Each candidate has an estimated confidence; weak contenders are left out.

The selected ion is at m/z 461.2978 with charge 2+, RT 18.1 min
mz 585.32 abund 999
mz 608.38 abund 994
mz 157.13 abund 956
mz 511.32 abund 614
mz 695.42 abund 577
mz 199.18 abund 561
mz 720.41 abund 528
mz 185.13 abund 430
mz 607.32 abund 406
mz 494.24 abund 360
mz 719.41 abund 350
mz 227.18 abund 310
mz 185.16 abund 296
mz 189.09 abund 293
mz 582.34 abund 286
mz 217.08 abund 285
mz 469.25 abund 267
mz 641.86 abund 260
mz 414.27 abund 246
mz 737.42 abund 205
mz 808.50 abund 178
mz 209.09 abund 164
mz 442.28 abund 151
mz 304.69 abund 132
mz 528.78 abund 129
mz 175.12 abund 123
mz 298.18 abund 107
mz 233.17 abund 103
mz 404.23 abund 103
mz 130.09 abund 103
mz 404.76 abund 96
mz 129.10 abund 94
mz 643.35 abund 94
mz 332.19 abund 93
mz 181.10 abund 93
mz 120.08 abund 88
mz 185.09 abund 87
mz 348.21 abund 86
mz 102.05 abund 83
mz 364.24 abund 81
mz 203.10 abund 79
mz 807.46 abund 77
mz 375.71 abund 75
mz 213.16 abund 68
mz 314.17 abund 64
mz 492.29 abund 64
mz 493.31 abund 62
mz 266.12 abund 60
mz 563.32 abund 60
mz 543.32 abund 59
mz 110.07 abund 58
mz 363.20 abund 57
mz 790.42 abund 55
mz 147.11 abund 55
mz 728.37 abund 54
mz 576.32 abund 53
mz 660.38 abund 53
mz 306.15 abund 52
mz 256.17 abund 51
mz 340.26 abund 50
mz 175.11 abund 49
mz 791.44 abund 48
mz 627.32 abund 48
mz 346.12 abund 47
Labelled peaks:
147.11 y1 +K
332.19 y3 +QG
469.25 y4 +H
582.34 y5 +L
695.42 y6 +L
348.21 y6++
808.50 y7 +L
404.76 y7++
227.18 b2 +LL
340.26 b3 +L
129.10 y1-H2O
130.09 y1-NH3
199.18 a2
364.24 int. LLH
492.29 int. LLHQ
110.07 imm(H)
Assignment: LLLLHQGK [very strong]
Formula: C43H76N12O10
Calculated monoisotopic mass: 920.5807 Da
Precursor error: +0.3 ppm
Share of listed intensity explained: 23%
Cleavages seen: 6 of 7
Protein's organism: Akkermansia muciniphila
Another precursor seems to contribute: AIEPPPGIK [z=2] - b2 185.13, y4 414.27, y5 511.32, y6 608.38, y7 737.42

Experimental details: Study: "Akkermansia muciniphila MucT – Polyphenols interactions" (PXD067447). The specimen is from Akkermansia muciniphila ATCC BAA-835. The peptides result from digestion with trypsin. Instrument: Orbitrap Exploris 480 (fragmentation by HCD).